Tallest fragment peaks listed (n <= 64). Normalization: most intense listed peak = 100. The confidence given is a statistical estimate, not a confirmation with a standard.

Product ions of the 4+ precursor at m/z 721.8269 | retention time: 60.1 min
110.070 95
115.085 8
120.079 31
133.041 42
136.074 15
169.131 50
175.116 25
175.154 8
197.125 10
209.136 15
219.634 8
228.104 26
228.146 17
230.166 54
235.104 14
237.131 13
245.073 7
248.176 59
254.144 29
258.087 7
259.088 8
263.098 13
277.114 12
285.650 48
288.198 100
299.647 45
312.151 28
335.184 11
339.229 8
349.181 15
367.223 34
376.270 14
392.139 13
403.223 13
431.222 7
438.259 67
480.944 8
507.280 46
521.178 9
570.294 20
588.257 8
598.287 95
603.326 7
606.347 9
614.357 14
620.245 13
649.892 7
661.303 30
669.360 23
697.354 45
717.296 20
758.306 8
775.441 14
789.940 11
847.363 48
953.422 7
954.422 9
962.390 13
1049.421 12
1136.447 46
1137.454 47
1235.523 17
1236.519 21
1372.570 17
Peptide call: [TMT6plex]-HAC[Carbamidomethyl]VPVDFEEVHVSSN[Deamidated]ADEEDIR
Confidence: 99%
Other candidates: nothing close
Mods: a TMT 6/10/11-plex tag on the N-terminus, carbamidomethylation on C3 and deamidation on N16; Theoretical neutral mass: 2883.3184 Da; Error: -13.8 ppm; Backbone bonds with an ion: 14 of 22; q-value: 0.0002; Source protein: Isocitrate dehydrogenase [NAD] subunit gamma 1, mitochondrial (Idh3g, P70404); Position in protein: 79-101; Organism: Mus musculus; Measured neutral mass: 2883.278 Da; Residues whose order the peaks leave open: P5-V11, A17-D18
Fragment ions: immonium H (110.070), immonium F (120.079), immonium C(cam) (133.041), internal VP-CO (169.131), y(1) (175.116), internal VP (197.125), internal VH-CO (209.136), b(2) 2+ (219.634), tag ion (230.166), internal DF-CO (235.104), internal VH (237.131), internal DE (245.073), internal EE (259.088), internal DF (263.098), internal FE (277.114), y(2) (288.198), b(3) 2+ (299.647), internal PVD (312.151), a(1) (339.229), b(4) 2+ (349.181), b(1) (367.223), internal DFE (392.139), y(3) (403.223), b(2) (438.259), internal DFEE (521.178), a(3) (570.294), internal PVDFE (588.257), b(3) (598.287), y(5) (661.303), a(4) (669.360), b(4) (697.354), internal PVDFEE (717.296), y(7) (847.363), y(8) (962.390), y(9) (1049.421), y(10) (1136.447), y(10) isotope (1137.454), y(11) (1235.523), y(11) isotope (1236.519), y(12) (1372.570)

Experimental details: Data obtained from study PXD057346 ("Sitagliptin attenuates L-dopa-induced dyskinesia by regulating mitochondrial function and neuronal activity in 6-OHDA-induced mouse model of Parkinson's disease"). Sampled organism(s): Mus musculus. Conditions of this sample: run type: fraction series; material: striatum; mixed conditions: vehicle + L-dopa and sitagliptin + L-dopa; fraction: fraction 05. The sample was digested using trypsin. The measurements used Orbitrap Exploris 240 as the mass spectrometer and HCD for fragmentation.